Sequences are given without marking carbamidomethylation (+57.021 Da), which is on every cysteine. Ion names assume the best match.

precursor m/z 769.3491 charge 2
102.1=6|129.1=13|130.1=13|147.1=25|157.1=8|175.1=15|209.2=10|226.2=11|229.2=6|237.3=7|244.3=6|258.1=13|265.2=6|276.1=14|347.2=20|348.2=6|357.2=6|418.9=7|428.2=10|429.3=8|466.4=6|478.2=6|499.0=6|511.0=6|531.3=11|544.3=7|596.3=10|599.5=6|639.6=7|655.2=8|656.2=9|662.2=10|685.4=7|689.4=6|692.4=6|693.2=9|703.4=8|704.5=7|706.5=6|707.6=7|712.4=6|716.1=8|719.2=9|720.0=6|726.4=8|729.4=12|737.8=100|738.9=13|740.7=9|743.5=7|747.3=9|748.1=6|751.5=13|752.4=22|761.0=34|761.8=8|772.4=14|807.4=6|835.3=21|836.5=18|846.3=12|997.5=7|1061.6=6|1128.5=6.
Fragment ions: 147.1 -> y1 +K, 276.1 -> y2 +E, 347.2 -> y3 +A, 478.2 -> y4 +M, 703.4 -> y6 +PQ, 258.1 -> b2 +RT, 835.3 -> b7, 596.3 -> b10²⁺ +PQM, 130.1 -> y1-NH3, 685.4 -> y6-H2O, 689.4 -> b6-H2O, 807.4 -> a7, 129.1 -> a1 or y1-H2O
Rank 1: RTGNMM[Oxidation]QPQMAEK
ID confidence: 0.50
Other contenders: RTGNM[Oxidation]MQPQMAEK, probability 0.50
The peaks do not settle the modification site.
Measured neutral mass: 1536.684 Da

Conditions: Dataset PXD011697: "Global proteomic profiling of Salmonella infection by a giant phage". Sample: Salmonella phage SPN3US. Experimental condition: material: cells; medium: M9CA medium with glucose. Enzymatic digestion was performed using trypsin. MS instrument: Orbitrap Fusion Lumos. Fragment m/z values are accurate only to about 0.5.